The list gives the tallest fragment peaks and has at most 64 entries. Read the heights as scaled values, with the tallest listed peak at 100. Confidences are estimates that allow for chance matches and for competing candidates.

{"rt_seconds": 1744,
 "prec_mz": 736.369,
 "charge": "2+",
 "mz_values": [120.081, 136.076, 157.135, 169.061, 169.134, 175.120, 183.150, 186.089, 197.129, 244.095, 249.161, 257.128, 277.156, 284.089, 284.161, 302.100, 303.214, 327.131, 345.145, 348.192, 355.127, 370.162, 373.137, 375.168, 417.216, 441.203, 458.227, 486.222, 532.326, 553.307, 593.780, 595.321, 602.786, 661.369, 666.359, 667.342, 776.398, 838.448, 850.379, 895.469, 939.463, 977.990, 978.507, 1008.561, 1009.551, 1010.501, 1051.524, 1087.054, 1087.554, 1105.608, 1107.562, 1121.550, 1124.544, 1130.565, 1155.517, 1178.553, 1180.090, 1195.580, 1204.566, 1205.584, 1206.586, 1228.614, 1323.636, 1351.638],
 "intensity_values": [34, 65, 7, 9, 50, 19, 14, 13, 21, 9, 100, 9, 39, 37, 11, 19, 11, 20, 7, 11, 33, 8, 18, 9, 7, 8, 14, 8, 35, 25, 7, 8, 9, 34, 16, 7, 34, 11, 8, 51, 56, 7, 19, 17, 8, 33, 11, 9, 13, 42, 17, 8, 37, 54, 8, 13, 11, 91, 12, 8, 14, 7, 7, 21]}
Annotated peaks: 249.161 a2 | 1195.580 y10 | 136.076 immonium Y | 939.463 y7 | 277.156 b2 | 1124.544 y9 | 532.326 y4 | 661.369 y5 | 120.081 immonium F | 776.398 y6 | 1010.501 y8 | 175.120 y1 | 1178.553 y10-17 | 186.089 AN internal | 348.192 b3 | 257.128 ANA internal
Likeliest peptide: YIANAYDEPLFR - 0.99
Elemental formula: C69H98N16O20; Explained intensity: 45%; Bonds covered: 8 of 11; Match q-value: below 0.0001; Protein: Chaperone protein HtpG (htpG, A0A8S0XBU3); Measured neutral mass: 1470.723 Da
Another precursor seems to contribute: EGDALPVSAFSGREDGTFPLGTAAYEKR, 4+, precursor 736.12. Ions: 302.100 b3 | 303.214 y2 | 373.137 b4 | 486.222 b5 | 595.321 y4 | 666.359 y5 | 838.448 y7 | 895.469 y8 | 1105.608 y10

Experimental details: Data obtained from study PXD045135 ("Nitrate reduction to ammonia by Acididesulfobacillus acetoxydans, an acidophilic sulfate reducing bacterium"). Material from Acididesulfobacillus acetoxydans was analysed. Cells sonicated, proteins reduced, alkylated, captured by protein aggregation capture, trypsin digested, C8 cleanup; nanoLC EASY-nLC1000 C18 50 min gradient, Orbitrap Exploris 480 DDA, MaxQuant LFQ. The digest was prepared with trypsin. How were the spectra acquired? On Orbitrap Exploris 480, using HCD.